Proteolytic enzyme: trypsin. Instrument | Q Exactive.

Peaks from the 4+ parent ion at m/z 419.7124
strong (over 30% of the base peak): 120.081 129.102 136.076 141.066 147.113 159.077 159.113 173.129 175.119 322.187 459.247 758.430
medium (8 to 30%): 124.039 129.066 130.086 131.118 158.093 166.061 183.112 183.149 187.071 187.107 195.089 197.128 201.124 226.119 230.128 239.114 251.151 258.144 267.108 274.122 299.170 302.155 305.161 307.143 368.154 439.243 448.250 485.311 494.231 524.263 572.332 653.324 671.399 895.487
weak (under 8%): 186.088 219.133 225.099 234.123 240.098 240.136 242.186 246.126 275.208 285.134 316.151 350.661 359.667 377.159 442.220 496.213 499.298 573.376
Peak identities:
175.119,y1 +R
322.187,y2 +F
459.247,y3 +H
230.128,y3²⁺
572.332,y4 +L
671.399,y5 +V
758.430,y6 +S
895.487,y7 +H
448.250,y7²⁺
299.170,y7³⁺
187.071,b2 +GE
158.093,y1-NH3
305.161,y2-NH3
442.220,y3-NH3
439.243,y7-H2O²⁺
159.077,a2
368.154,internal ETH
496.213,internal THEQ
120.081,F immonium
Candidates:
* GETHEQVHSVLHFR [secure]
PTMs: none; Molecular formula: C73H110N24O22; Calculated monoisotopic mass: 1674.8227 Da; Error: -1.3 ppm; Explained intensity: 37%; Observed mass: 1674.820 Da